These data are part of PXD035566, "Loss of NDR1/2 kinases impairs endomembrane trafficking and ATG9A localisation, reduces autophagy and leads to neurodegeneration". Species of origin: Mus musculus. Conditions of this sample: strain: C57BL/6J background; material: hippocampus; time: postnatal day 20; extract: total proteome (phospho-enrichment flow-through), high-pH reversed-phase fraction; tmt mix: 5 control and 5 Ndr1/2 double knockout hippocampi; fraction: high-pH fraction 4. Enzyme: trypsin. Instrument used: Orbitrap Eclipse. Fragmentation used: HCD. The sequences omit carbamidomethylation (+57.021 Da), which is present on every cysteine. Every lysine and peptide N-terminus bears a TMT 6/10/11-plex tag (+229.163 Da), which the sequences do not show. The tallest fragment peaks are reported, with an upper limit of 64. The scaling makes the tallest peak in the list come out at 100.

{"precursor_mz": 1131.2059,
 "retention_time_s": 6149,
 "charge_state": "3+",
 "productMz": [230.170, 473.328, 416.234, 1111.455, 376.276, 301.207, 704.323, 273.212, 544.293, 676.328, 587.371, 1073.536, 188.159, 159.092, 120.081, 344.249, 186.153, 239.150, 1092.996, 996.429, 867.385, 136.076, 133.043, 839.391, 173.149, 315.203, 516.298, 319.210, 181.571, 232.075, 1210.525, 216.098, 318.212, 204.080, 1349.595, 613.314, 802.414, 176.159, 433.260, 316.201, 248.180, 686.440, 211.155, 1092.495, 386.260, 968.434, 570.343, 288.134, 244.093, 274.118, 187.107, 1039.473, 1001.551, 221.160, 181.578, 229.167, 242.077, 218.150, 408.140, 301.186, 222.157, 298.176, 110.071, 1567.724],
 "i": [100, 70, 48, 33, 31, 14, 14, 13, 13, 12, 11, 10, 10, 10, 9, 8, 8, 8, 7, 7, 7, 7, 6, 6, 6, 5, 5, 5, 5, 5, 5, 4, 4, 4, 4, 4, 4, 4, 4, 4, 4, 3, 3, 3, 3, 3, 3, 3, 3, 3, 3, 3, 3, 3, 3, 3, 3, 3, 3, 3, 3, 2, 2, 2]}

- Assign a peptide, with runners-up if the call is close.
  ADQCYEDVRVSQTTWDSGFCAVNPK, probability 99%

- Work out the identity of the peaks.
  376.276 [y1]; 473.328 [y2]; 587.371 [y3]; 686.440 [y4]; 301.207 [b1]; 416.234 [b2]; 544.293 [b3]; 704.323 [b4]; 867.385 [b5]; 996.429 [b6]; 1111.455 [b7]; 1210.525 [b8]; 1092.495 [b16^2+]; 570.343 [y3-17]; 1349.595 [b9-17]; 273.212 [a1]; 516.298 [a3]; 676.328 [a4]; 839.391 [a5]; 968.434 [a6]; 187.107 [int(VS)]; 204.080 [int(CA-28)]; 216.098 [int(SQ)]; 232.075 [int(CA)]; 244.093 [int(DQ)]; 288.134 [int(TW)]; 408.140 [int(YED)]; 120.081 [imm(F)]; 133.043 [imm(C(cam))]; 136.076 [imm(Y)]; 159.092 [imm(W)]; 230.170 [cleaved tag]; 1092.996 [b16^2+ iso1]

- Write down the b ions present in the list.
  b1, b2, b3, b4, b5, b6, b7, b8 and b16.